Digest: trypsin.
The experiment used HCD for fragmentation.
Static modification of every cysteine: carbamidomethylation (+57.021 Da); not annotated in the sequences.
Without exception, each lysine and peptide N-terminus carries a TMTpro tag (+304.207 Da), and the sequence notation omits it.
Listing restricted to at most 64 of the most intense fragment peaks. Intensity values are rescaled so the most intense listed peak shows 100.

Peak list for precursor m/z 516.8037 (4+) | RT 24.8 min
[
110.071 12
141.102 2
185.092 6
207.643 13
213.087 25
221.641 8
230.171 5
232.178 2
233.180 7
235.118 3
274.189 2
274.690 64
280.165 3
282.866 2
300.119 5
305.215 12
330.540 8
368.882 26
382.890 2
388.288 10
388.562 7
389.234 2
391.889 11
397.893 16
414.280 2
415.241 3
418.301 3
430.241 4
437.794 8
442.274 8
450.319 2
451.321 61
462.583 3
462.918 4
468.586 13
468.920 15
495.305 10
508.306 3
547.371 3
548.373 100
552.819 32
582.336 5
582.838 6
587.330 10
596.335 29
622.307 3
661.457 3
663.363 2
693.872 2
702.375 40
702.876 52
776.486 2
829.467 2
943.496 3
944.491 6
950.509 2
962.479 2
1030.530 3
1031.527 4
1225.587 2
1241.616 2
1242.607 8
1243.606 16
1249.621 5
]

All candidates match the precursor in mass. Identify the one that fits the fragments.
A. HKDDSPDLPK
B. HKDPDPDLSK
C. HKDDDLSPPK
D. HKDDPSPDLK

Candidate A, HKDDSPDLPK. b and y ions with a match: 17 for A, 6 for B, 10 for C and 10 for D.

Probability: 0.99
Peaks accounted for: y2 548.373, y2++ 274.690, y1 451.321, b7++ iso1 702.876, b7++ 702.375, b4++ 552.819, b5++ 596.335, b4+++ 368.882, PD internal 213.087, b5+++ 397.893, b7+++ iso1 468.920, b7+++ 468.586, intact tag 305.215, immonium H 110.071, b5-H2O++ 587.330, b3++ 495.305, b3+++ 330.540, b1++ 221.641, b1 442.274, b2++ 437.794, SP internal 185.092, DSP internal 300.119, b6+++ 430.241, y3 661.457, a1 414.280, KDD internal 663.363, y4 776.486